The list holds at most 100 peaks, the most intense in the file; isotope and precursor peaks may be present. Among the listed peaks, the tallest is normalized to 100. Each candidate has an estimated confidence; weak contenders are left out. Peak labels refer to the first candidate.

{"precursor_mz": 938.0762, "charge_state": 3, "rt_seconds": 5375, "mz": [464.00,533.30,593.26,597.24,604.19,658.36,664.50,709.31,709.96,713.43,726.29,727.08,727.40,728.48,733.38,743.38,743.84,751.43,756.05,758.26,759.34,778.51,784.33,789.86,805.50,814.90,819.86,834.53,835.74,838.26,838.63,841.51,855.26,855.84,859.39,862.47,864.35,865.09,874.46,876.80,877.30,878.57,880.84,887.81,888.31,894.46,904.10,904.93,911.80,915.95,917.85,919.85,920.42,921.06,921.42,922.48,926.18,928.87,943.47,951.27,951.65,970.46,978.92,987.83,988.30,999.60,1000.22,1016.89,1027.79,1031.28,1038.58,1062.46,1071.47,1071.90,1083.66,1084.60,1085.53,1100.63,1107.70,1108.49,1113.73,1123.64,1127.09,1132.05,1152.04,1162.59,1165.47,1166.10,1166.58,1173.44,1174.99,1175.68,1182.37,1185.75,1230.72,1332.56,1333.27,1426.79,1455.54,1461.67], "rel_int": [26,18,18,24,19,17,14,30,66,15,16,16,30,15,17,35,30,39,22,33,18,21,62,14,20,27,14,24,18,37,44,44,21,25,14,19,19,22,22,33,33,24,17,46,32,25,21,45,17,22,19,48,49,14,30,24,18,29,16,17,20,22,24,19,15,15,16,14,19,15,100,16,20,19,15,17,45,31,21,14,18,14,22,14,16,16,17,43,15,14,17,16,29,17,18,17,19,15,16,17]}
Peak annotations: y5 = 593.26; y6 = 664.50; y7-H2O = 733.38; y7 = 751.43; b7 = 758.26; b7 iso1 = 759.34; y8 = 838.63; y17++ = 864.35; b17++ = 887.81; y9 = 951.65; b9 = 970.46; b19++ = 988.30; y10 = 1038.58; y21++ = 1071.47; b10 = 1085.53; b23-H2O++ = 1166.10; b23++ = 1174.99; y11 = 1185.75; b14 = 1455.54
Possible identities: {"AFHVSESPDDPTGDGDFSLSSAEGM[Oxidation]LK": "99%"}
Chemical formula: C119H178N30O47S
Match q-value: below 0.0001
Protein match: Redoxin domain-containing protein (AB1Y20_023304, A0AB34JEZ0)
Position in protein: 149-175
Species: Prymnesium parvum
Observed mass: 2811.207 Da
Residues whose order the peaks leave open: A1-E6, P8-D9, P11-D14, G15-D16, G24-K27

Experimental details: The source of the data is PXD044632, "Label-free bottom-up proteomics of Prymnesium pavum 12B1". Sample: Prymnesium parvum. Sample details: strain: 12B1; material: lyophilized cell pellet; extract: tryptic peptides (urea/SDS lysate). Protein cleavage by trypsin. Peptides were fragmented with CID and the spectra were recorded on Orbitrap Fusion. Fragment masses are of low resolution, good to about 0.5 m/z.